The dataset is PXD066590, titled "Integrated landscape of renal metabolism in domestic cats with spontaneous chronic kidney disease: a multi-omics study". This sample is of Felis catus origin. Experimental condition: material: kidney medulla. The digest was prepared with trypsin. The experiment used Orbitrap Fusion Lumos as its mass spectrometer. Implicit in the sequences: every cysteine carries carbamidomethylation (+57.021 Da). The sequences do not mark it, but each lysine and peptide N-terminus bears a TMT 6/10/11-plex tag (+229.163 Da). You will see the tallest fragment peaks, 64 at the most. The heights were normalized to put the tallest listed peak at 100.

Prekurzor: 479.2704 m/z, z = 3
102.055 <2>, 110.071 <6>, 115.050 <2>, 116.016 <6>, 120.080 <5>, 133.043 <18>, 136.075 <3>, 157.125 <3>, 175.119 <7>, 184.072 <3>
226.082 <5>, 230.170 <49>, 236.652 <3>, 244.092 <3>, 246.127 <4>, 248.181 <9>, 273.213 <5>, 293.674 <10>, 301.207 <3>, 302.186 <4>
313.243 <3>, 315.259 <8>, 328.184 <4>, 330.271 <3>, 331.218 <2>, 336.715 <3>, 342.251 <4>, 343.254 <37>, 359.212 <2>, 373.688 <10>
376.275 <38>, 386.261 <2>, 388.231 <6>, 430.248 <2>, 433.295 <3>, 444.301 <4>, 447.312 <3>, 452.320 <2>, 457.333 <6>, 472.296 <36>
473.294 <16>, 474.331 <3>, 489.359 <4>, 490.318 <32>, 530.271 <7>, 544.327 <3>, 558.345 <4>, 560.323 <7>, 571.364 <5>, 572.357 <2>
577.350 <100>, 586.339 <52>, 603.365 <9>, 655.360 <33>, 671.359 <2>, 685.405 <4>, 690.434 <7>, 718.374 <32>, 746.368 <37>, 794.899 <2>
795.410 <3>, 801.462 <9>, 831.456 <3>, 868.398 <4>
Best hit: IENCLSNK, 99%
Calculated monoisotopic mass: 1434.7906 Da | Error: -0.9 ppm | Intensity explained: 69% | Bond coverage: 7 of 7 | Protein: Alpha-2-macroglobulin (A2M, A0ABI7YCN6) | Order not fixed by the main ion series: none
Fragment ions: 102.055 is imm. E; 133.043 is imm. C(cam); 226.082 is int EN-18; 230.170 is tag ion; 244.092 is int EN; 315.259 is a1; 336.715 is y4-18^2; 343.254 is b1; 376.275 is y1; 444.301 is a2; 472.296 is b2; 473.294 is y2-17; 490.318 is y2; 558.345 is a3; 560.323 is y3-17; 577.350 is y3; 586.339 is b3; 690.434 is y4; 718.374 is a4; 746.368 is b4